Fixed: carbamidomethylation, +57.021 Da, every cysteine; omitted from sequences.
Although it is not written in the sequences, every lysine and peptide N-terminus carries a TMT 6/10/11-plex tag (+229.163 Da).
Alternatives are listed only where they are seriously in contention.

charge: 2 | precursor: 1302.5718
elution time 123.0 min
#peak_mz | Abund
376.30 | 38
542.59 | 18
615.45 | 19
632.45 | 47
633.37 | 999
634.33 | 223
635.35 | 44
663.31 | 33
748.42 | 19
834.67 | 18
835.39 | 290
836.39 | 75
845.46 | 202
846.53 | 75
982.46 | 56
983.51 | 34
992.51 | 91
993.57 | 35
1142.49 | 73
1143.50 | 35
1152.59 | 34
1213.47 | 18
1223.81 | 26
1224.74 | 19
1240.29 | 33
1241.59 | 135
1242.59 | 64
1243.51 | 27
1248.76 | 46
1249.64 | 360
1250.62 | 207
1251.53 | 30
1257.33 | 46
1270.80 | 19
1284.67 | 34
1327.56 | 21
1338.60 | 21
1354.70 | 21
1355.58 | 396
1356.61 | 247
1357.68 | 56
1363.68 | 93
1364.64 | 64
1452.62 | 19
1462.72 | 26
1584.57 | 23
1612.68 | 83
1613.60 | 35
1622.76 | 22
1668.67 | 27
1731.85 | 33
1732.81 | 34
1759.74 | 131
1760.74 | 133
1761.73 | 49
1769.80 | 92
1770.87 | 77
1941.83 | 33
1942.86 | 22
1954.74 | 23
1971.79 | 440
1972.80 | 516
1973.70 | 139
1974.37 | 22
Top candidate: GCSEGDFCVNPCFPDPCK 0.99
PTMs: only the fixed ones | Calculated mass: 2603.1319 Da | Error: -1.1 ppm | Intensity explained: 87% | From protein: Proton-coupled zinc antiporter SLC30A1 (SLC30A1, Q9Y6M5) | Species: Homo sapiens
Labelled peaks: y(1) = 376.30; y(3) = 633.37; y(4) = 748.42; y(5) = 845.46; y(6) = 992.51; y(7) = 1152.59; y(8) = 1249.64; y(9) = 1363.68; y(10) = 1462.72; y(11) = 1622.76; y(12) = 1769.80; y(14) = 1941.83; b(4) = 663.31; b(6) = 835.39; b(7) = 982.46; b(8) = 1142.49; b(9) = 1241.59; b(10) = 1355.58; b(11) = 1452.62; b(12) = 1612.68; b(13) = 1759.74; b(15) = 1971.79; y(3)-H2O = 615.45; b(10)-NH3 = 1338.60; b(15)-NH3 = 1954.74; a(10) = 1327.56; y(3) isotope = 634.33; b(6) isotope = 836.39; y(5) isotope = 846.53; b(7) isotope = 983.51; y(6) isotope = 993.57; b(8) isotope = 1143.50; b(9) isotope = 1242.59; y(8) isotope = 1250.62; b(10) isotope = 1356.61; y(9) isotope = 1364.64; b(12) isotope = 1613.60; b(13) isotope = 1760.74; y(12) isotope = 1770.87; y(14) isotope = 1942.86; b(15) isotope = 1972.80

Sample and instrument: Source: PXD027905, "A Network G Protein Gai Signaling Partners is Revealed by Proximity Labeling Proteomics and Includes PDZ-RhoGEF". This one is from Homo sapiens. Enzymatic digestion was performed using trypsin. Acquisition details: instrument Orbitrap Fusion, fragmentation CID. Fragment tolerance: 0.5 m/z.